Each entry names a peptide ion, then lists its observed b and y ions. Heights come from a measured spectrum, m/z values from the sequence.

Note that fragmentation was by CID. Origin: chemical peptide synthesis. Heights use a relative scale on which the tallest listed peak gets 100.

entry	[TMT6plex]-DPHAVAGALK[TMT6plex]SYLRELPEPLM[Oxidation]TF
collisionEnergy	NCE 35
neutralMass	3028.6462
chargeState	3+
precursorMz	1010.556
      mass      Abund      label
   345.197       20.0         b1
   624.306       20.0         y5
   624.818        6.7      y10²⁺
   650.346        3.3         b4
   709.930       13.3      b10²⁺
   749.414       10.0         b5
   753.349        3.3         y6
   820.451        6.7         b6
   834.977       26.7      b12²⁺
   850.401       23.3         y7
   877.473       10.0         b7
   891.519       10.0      b13²⁺
   948.510        3.3         b8
   963.486        3.3         y8
   969.570        6.7      b14²⁺
  1034.091       16.7      b15²⁺
  1077.098       13.3      y16²⁺
  1090.633      100.0      b16²⁺
  1105.608        3.3      y17²⁺
  1141.127        3.3      y18²⁺
  1190.661        3.3      y19²⁺
  1203.681       86.7      b18²⁺
  1226.180        6.7      y20²⁺
  1294.709        3.3      y21²⁺
  1308.749       16.7      b20²⁺
  1343.235       53.3      y22²⁺

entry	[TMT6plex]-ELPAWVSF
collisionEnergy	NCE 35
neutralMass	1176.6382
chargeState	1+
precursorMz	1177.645
      mass      Abund      label
   359.213        9.0         b1
   472.297       34.0         b2
   569.350        5.0         b3
   640.387       25.0         b4
   706.356       10.0         y6
   819.440        8.0         y7
   826.466       70.0         b5
   925.534      100.0         b6
  1012.567       46.0         b7

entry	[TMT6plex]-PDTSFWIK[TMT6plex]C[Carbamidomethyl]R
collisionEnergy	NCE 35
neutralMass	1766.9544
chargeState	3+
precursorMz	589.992
      mass      Abund      label
   175.119        3.0         y1
   335.150        2.0         y2
   346.707        1.0       y3²⁺
   403.249        4.0       y4²⁺
   442.250       76.0         b2
   496.289        8.0       y5²⁺
   543.298        4.0         b3
   569.823       23.0       y6²⁺
   613.339        8.0       y7²⁺
   630.330        8.0         b4
   663.863       77.0       y8²⁺
   692.407        6.0         y3
   717.413       28.0       b8²⁺
   721.377        6.0       y9²⁺
   777.398       21.0         b5
   797.429       24.0       b9²⁺
   805.492      100.0         y4
   963.477        8.0         b6
   991.571        2.0         y5
  1076.561        2.0         b7

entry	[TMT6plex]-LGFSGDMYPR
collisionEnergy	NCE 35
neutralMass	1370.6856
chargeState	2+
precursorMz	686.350
      mass      Abund      label
   272.172        3.0         y2
   343.254       11.0         b1
   400.276        5.0         b2
   435.235        2.0         y3
   547.344        7.0         b3
   566.276       98.0         y4
   634.376        3.0         b4
   738.324        2.0         y6
   806.425      100.0         b6
   825.356        5.0         y7
   937.465       10.0         b7
   972.424        4.0         y8
  1029.446       19.0         y9
  1100.528       15.0         b8
  1197.581        4.0         b9

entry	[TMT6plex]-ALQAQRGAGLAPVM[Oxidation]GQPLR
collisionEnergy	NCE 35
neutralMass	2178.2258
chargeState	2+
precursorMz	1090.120
      mass      Abund      label
   385.256        7.4         y3
   414.291        3.7         b2
   513.314        7.4         y4
   542.350       11.1         b3
   570.336       18.5         y5
   613.387        7.4         b4
   717.371        3.7         y6
   719.901        3.7      y14²⁺
   731.938        7.4      b13²⁺
   741.446       18.5         b5
   783.930       59.3      y15²⁺
   816.440        3.7         y7
   819.449        7.4      y16²⁺
   833.967        7.4      b15²⁺
   883.478       11.1      y17²⁺
   897.547       44.4         b6
   913.492       25.9         y8
   940.020       14.8      y18²⁺
   946.522        7.4      b17²⁺
   954.568       11.1         b7
   984.530       18.5         y9
  1003.064       33.3      b18²⁺
  1025.605      100.0         b8
  1082.627       11.1         b9
  1097.614        3.7        y10
  1154.635        7.4        y11
  1195.711       22.2        b10
  1225.672        3.7        y12
  1266.748       51.9        b11
  1282.694       18.5        y13
  1363.801        3.7        b12
  1462.869       11.1        b13
  1609.905        7.4        b14
  1637.890        3.7        y16
  1666.926        7.4        b15
  1794.985       22.2        b16

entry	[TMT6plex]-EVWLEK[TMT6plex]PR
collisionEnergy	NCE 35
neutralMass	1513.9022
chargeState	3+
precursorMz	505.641
      mass      Abund      label
   175.119       10.0         y1
   272.172       12.0         y2
   315.218       41.0       y3²⁺
   359.213       10.0         b1
   436.282        3.0       y5²⁺
   458.281       13.0         b2
   529.321       10.0       y6²⁺
   578.856       31.0       y7²⁺
   622.376      100.0       b6²⁺
   629.430        4.0         y3
   644.361       24.0         b3
   670.903       17.0       b7²⁺
   757.445       10.0         b4
   758.472        7.0         y4
   871.556        3.0         y5
   886.487       25.0         b5
  1057.636        1.0         y6

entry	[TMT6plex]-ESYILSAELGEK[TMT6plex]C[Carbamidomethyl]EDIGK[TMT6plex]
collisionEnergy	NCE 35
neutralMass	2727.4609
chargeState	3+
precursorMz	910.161
      mass      Abund      label
   331.208        5.0       y4²⁺
   359.213        7.0         b1
   376.276       14.0         y1
   433.297       10.0         y2
   446.245       10.0         b2
   475.744        1.0       y6²⁺
   546.381       49.0         y3
   609.308       16.0         b3
   654.373       22.0       y7²⁺
   661.408       10.0         y4
   718.895        6.0       y8²⁺
   722.392       28.0         b4
   747.405       23.0       y9²⁺
   790.451        7.0         y5
   803.947       38.0      y10²⁺
   835.476       23.0         b5
   868.469       16.0      y11²⁺
   890.001       17.0      b12²⁺
   922.508        7.0         b6
   947.503       27.0      y13²⁺
   950.481       13.0         y6
   970.016        7.0      b13²⁺
   993.545        7.0         b7
  1004.045       33.0      y14²⁺
  1034.537        9.0      b14²⁺
  1060.587       17.0      y15²⁺
  1092.051      100.0      b15²⁺
  1122.588       21.0         b8
  1142.119       12.0      y16²⁺
  1148.593       11.0      b16²⁺
  1177.104        8.0      b17²⁺
  1185.635       21.0      y17²⁺
  1235.672       10.0         b9
  1292.694        5.0        b10
  1307.739        3.0         y7
  1421.736        8.0        b11
  1493.803        5.0         y9
  1606.887        2.0        y10

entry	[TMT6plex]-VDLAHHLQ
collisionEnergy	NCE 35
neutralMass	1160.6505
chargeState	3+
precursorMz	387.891
      mass      Abund      label
   147.076       22.0         y1
   260.160       12.0         y2
   267.643       14.0       y4²⁺
   303.161        9.0       y5²⁺
   329.239        8.0         b1
   359.703       77.0       y6²⁺
   397.219        6.0         y3
   417.217        1.0       y7²⁺
   444.266       69.0         b2
   451.756       99.0       b6²⁺
   508.298      100.0       b7²⁺
   534.278       32.0         y4
   557.350       30.0         b3
   605.315        7.0         y5
   628.387       12.0         b4
   765.446       18.0         b5

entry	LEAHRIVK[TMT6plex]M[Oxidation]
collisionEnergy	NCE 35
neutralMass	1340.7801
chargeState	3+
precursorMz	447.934
      mass      Abund      label
   166.053        9.3         y1
   243.134       18.6         b2
   304.169        1.2       b5²⁺
   311.693        1.2       y3²⁺
   314.171        3.5         b3
   360.711        4.7       b6²⁺
   410.245       22.1       b7²⁺
   514.815       24.4       y6²⁺
   523.311        9.3         y2
   550.334      100.0       y7²⁺
   588.874       20.9       b8²⁺
   607.331        2.3         b5
   614.855       39.5       y8²⁺
   622.380        2.3         y3
   720.415        1.2         b6

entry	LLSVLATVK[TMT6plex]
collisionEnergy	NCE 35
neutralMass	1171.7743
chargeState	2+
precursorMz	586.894
      mass      Abund      label
   227.175        3.0         b2
   314.207        1.0         b3
   376.276      100.0         y1
   413.276        4.0         b4
   430.294        4.0       y6²⁺
   475.344       18.0         y2
   526.360       14.0         b5
   576.392       24.0         y3
   597.397        3.0         b6
   647.429       16.0         y4
   698.445        7.0         b7
   760.513        8.0         y5
   797.513       17.0         b8
   859.581        1.0         y6
   946.613        1.0         y7

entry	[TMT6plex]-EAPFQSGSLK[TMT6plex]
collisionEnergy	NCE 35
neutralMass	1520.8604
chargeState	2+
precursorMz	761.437
      mass      Abund      label
   359.213       37.0         b1
   376.276       16.0         y1
   430.250       39.0         b2
   489.360        9.0         y2
   527.303        3.0         b3
   546.816        3.0       y8²⁺
   576.392        6.0         y3
   582.335        5.0       y9²⁺
   633.413       18.0         y4
   674.371        9.0         b4
   720.445       32.0         y5
   802.430       17.0         b5
   848.504       11.0         y6
   889.462        8.0         b6
   946.483        4.0         b7
   995.572        8.0         y7
  1033.515        8.0         b8
  1092.625      100.0         y8
  1146.599       11.0         b9
  1163.662       32.0         y9